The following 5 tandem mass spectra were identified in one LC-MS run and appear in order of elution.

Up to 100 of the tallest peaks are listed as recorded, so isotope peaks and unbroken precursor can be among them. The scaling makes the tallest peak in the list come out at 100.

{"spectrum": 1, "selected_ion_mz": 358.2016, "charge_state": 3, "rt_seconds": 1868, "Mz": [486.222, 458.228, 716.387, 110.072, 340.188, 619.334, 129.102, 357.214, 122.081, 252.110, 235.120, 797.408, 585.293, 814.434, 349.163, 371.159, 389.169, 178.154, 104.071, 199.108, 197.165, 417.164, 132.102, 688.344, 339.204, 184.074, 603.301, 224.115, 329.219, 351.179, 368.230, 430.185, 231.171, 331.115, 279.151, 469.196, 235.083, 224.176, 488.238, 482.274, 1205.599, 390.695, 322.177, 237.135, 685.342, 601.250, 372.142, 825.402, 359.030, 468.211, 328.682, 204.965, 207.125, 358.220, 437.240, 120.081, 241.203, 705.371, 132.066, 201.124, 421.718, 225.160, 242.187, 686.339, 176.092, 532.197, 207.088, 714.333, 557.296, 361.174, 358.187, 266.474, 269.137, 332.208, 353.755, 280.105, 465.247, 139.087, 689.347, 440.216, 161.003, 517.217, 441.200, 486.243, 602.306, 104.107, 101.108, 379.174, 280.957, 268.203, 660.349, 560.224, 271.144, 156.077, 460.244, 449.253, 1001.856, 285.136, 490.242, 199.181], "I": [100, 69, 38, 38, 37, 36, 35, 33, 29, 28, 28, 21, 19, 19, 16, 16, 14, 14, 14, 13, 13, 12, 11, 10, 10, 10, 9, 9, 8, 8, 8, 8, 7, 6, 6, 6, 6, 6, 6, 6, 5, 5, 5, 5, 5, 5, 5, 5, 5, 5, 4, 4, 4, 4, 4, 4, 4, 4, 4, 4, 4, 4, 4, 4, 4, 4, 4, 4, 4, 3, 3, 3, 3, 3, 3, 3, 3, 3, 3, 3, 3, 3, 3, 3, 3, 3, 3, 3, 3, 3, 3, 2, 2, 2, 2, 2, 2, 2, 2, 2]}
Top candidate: KLDPHNHVL, probability 99%
Molecular formula: C48H77N15O13 | Theoretical neutral mass: 1071.5825 Da
Fragment matches: int PHNH = 486.222, y6 = 716.387, imm H = 110.072, b3-NH3 = 340.188, y5 = 619.334, int PHNHV = 585.293, int PHN = 349.163, int HNH = 389.169, y1 = 132.102, b6-NH3 = 688.344, b3-H2O = 339.204, a3 = 329.219, int NHV = 351.179, y3 = 368.230, y2 = 231.171, b2-H2O = 224.176, int HNHV = 488.238, y4 = 482.274, b7-NH3 = 825.402, b4-NH3 = 437.240, b6 = 705.371, b7(2+) = 421.718, b2-NH3 = 225.160, b2 = 242.187, y4-NH3 = 465.247, b6-NH3 isotope = 689.347, y5-NH3 = 602.306, a1 = 101.108

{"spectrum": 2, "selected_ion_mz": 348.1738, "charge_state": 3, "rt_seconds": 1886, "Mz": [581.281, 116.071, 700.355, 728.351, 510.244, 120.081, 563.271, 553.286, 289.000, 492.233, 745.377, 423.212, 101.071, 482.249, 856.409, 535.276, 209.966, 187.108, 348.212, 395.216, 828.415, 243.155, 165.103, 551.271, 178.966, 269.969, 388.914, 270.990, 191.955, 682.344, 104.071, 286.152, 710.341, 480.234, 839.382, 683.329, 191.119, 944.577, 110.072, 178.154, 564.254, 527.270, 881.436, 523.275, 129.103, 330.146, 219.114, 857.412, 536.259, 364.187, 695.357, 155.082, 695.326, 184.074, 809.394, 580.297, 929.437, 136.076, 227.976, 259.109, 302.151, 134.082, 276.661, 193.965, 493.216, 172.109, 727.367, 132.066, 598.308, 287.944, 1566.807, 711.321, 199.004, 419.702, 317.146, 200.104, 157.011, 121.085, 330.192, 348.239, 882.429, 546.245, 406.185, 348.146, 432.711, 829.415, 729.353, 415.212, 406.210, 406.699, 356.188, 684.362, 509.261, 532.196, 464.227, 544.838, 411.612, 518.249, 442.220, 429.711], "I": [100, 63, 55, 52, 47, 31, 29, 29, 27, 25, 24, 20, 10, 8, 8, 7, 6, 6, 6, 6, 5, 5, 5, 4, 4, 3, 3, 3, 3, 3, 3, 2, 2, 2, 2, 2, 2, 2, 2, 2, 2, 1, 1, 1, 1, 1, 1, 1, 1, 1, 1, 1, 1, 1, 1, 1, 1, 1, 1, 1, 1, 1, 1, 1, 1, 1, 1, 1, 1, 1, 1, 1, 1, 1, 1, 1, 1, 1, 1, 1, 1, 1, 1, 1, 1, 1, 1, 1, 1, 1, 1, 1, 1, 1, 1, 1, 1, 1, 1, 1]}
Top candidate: REHSAFQAP, probability 99%
Molecular formula: C45H67N15O14 | Theoretical neutral mass: 1041.4992 Da
Fragment matches: b5 = 581.281, y1 = 116.071, a6 = 700.355, b6 = 728.351, b4 = 510.244, imm F = 120.081, b5-H2O = 563.271, a5 = 553.286, b4-H2O = 492.233, b3 = 423.212, imm Q = 101.071, a4 = 482.249, b7 = 856.409, y2 = 187.108, a3 = 395.216, a7 = 828.415, b2 = 286.152, b6-H2O = 710.341, b7-NH3 = 839.382, int AF-CO = 191.119, imm H = 110.072, b5-NH3 = 564.254, int AF = 219.114, b7 isotope = 857.412, b4-NH3 = 493.216, int QA-CO = 172.109, b6-NH3 = 711.321, b7-H2O(2+) = 419.702, int QA = 200.104, imm F isotope = 121.085, b3-NH3 = 406.185, a7 isotope = 829.415, b6 isotope = 729.353, b8(2+) = 464.227

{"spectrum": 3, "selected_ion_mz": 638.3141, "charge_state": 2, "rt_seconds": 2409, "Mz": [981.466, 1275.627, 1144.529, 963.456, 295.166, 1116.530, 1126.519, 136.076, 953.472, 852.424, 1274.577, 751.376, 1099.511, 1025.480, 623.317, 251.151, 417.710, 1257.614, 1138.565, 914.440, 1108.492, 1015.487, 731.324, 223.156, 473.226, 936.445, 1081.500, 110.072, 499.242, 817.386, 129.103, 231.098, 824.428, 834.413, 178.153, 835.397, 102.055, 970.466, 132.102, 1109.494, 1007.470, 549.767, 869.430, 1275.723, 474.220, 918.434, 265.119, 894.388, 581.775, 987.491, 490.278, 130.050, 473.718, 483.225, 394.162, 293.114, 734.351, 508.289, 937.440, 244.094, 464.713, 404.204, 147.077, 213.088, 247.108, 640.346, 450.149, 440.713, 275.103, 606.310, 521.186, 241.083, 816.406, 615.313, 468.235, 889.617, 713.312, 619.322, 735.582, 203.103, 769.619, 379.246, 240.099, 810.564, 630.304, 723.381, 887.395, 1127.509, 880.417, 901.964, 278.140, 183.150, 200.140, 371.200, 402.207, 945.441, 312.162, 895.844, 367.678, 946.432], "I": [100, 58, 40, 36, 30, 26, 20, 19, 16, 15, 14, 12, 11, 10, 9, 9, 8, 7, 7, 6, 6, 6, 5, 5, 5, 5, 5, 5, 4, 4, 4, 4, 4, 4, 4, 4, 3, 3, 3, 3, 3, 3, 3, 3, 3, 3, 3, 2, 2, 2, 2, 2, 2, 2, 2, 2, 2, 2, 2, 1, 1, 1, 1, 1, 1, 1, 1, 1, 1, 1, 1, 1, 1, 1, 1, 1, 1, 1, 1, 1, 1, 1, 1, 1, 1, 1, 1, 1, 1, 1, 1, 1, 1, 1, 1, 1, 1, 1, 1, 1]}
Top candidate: HLKEDQTEYL, probability 99%
Molecular formula: C56H86N14O20 | Theoretical neutral mass: 1274.6143 Da
Fragment matches: b8 = 981.466, prec = 1275.627, b9 = 1144.529, b8-H2O = 963.456, y2 = 295.166, a9 = 1116.530, b9-H2O = 1126.519, imm Y = 136.076, a8 = 953.472, b7 = 852.424, b6 = 751.376, y8 = 1025.480, b5 = 623.317, b2 = 251.151, b7-H2O(2+) = 417.710, y9 = 1138.565, a2 = 223.156, imm H = 110.072, int TE = 231.098, a7 = 824.428, b7-H2O = 834.413, b7-NH3 = 835.397, imm E = 102.055, y1 = 132.102, y8-H2O = 1007.470, int EY-CO = 265.119, b4-H2O = 490.278, int TEY = 394.162, int EY = 293.114, b6-NH3 = 734.351, b4 = 508.289, int DQ = 244.094, int TE-H2O = 213.088, int EY-H2O = 275.103, int TE-CO = 203.103, b3 = 379.246, a6 = 723.381, b5(2+) = 312.162, b6-NH3(2+) = 367.678

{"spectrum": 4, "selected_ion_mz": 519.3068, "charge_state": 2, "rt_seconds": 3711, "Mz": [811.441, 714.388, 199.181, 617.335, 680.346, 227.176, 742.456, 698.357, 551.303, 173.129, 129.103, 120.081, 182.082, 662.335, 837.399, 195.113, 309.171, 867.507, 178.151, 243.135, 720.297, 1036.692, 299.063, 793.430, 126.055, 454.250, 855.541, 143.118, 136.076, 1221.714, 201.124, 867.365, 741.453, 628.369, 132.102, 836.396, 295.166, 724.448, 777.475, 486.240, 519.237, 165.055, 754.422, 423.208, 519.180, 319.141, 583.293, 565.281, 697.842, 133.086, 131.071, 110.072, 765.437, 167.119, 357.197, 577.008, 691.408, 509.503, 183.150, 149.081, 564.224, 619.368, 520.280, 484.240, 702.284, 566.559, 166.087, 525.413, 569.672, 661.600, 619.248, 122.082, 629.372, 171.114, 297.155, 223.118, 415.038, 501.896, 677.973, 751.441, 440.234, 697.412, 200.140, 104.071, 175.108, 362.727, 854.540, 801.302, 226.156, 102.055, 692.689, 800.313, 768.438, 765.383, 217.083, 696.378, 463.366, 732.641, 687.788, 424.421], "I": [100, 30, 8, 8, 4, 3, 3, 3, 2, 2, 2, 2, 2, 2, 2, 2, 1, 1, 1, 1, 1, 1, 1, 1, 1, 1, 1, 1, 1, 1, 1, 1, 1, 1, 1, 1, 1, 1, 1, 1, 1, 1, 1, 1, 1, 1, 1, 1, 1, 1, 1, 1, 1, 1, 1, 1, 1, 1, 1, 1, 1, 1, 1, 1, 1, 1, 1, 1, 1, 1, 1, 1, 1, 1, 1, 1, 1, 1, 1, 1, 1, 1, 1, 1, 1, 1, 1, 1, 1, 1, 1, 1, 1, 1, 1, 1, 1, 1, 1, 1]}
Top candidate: LLPPPMKEL, probability 90%
Molecular formula: C49H84N10O12S | Theoretical neutral mass: 1036.5991 Da
Fragment matches: y7 = 811.441, y6 = 714.388, a2 = 199.181, y5 = 617.335, int PPPMKE = 680.346, b2 = 227.176, int PPPMK = 551.303, int PP = 195.113, y5(2+) = 309.171, y2-H2O = 243.135, y7-H2O = 793.430, y8-NH3(2+) = 454.250, y1 = 132.102, b7 = 777.475, int PMKE = 486.240, int PPPM = 423.208, int PPMKE = 583.293, int PP-CO = 167.119, int PMK = 357.197, imm E = 102.055, y6-H2O = 696.378

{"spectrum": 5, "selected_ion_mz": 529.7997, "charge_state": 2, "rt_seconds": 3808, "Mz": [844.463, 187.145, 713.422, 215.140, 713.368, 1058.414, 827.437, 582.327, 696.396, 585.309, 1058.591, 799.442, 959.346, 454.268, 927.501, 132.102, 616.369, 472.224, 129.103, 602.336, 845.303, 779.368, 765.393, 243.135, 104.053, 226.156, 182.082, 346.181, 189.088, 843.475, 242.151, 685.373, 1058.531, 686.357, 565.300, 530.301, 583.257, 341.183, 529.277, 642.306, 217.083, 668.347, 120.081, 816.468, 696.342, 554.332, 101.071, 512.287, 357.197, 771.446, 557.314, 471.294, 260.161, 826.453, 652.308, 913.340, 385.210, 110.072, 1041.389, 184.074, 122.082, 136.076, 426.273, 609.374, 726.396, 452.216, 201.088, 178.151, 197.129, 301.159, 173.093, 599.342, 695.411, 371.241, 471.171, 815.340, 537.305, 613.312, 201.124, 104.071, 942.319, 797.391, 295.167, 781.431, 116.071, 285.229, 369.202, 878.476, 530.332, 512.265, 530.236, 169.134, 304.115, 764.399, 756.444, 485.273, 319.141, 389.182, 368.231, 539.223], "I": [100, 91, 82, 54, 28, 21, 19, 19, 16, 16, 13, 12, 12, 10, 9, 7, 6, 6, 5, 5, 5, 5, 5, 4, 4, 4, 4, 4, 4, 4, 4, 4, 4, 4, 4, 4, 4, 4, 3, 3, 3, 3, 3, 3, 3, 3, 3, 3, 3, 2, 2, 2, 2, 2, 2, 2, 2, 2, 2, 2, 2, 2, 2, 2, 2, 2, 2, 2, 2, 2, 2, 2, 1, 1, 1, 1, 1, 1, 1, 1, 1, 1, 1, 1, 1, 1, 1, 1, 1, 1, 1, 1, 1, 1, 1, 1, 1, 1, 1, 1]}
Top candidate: TIMPKDIQL, probability 99%
Molecular formula: C47H83N11O14S | Theoretical neutral mass: 1057.5842 Da
Fragment matches: y7 = 844.463, a2 = 187.145, y6 = 713.422, b2 = 215.140, y7-NH3 = 827.437, int PKDIQ = 582.327, y6-NH3 = 696.396, prec = 1058.591, b7 = 799.442, int PKDI = 454.268, b8 = 927.501, y1 = 132.102, y5 = 616.369, int MPKD = 472.224, y2-NH3 = 243.135, imm M = 104.053, int PK = 226.156, b3 = 346.181, y2-H2O = 242.151, b6 = 686.357, int PKD = 341.183, b6-H2O = 668.347, imm Q = 101.071, int MPK = 357.197, a7 = 771.446, y2 = 260.161, y7-H2O = 826.453, b2-H2O = 197.129, y5-NH3 = 599.342, y6-H2O = 695.411, b7-H2O = 781.431, int KDIQ = 485.273
Apparently also in the isolation window: SESFIQHIV [z=2] - b2 = 217.083, b3 = 304.115, y3 = 368.231, y5 = 609.374, y6 = 756.444, y7 = 843.475

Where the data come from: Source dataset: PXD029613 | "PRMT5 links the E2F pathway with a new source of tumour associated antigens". organism=Homo sapiens. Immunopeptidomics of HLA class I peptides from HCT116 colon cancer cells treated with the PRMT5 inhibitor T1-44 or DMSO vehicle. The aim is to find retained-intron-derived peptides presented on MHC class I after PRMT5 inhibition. Recorded for this sample: strain: HCT116; material: colon cancer cells. Proteolytic digestion was not part of the sample preparation. Spectrometer: Orbitrap Fusion Lumos.